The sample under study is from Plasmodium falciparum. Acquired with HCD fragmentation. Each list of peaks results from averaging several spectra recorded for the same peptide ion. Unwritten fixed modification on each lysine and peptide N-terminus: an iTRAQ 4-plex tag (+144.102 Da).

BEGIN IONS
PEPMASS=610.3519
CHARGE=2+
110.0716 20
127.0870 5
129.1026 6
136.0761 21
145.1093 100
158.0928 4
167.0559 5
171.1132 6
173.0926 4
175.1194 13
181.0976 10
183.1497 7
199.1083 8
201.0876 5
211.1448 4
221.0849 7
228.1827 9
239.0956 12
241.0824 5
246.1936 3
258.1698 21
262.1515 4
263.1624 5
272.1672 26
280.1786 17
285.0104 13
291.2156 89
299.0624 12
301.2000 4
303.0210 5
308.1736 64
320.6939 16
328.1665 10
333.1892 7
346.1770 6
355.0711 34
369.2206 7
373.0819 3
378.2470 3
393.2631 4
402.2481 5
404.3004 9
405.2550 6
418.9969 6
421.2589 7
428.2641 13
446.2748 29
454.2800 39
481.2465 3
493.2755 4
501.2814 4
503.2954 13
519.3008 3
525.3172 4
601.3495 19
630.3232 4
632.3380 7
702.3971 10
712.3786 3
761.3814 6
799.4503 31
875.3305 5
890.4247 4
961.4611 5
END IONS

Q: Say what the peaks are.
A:
  291.22 y1
  454.28 y2
  601.35 y3
  702.40 y4
  799.45 y5
  308.17 b1
  421.26 b2
  280.18 a1
  393.26 a2
  328.17 PTF-H2O internal
  346.18 PTF internal
  136.08 imm(Y)
  145.11 intact tag

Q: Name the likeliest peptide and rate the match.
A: YIPTFYK - 99%

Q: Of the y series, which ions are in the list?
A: y1, y2, y3, y4 and y5.

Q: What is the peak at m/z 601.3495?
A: Ion y3 is the peak at m/z 601.3495: the last 3 residues (FYK), charge 1+.